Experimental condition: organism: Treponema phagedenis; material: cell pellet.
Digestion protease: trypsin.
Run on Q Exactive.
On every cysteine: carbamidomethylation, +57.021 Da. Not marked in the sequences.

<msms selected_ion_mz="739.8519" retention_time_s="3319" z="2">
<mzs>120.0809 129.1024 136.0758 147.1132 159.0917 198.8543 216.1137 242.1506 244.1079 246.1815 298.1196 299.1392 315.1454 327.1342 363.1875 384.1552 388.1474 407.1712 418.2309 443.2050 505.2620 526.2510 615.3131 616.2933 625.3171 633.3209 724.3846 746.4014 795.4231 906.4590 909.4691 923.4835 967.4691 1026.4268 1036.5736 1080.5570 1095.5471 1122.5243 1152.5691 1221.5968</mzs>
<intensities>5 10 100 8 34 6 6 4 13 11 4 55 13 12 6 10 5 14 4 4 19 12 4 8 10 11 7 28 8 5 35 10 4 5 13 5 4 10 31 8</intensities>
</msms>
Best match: YYGWYLQSGDVK
Assignment confidence: very high
Modifications: none
Theoretical neutral mass: 1477.6878 Da
Mass error: +1.0 ppm
Intensity explained: 76%
Cleavages seen: 9 of 11
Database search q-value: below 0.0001
Neutral mass: 1477.689 Da
Labelled peaks:
ion	m/z
y1-H2O	129.10
imm. Y	136.08
y1	147.11
imm. W	159.09
internal-GW-CO	216.11
internal-LQ	242.15
internal-GW	244.11
y2	246.18
a2	299.14
b2	327.13
b3	384.16
internal-QSGD	388.15
internal-YGW	407.17
y4	418.23
y5	505.26
y6-H2O	615.31
y6-NH3	616.29
y6	633.32
y7	746.40
y8	909.47
y9	1095.55
y10	1152.57
Probably co-isolated: AGWQIQAVVYSEK (2+), giving b3 315.15, y3 363.19, b4 443.21, y4 526.25, y5 625.32, y6 724.38, y7 795.42, y8 923.48, y9 1036.57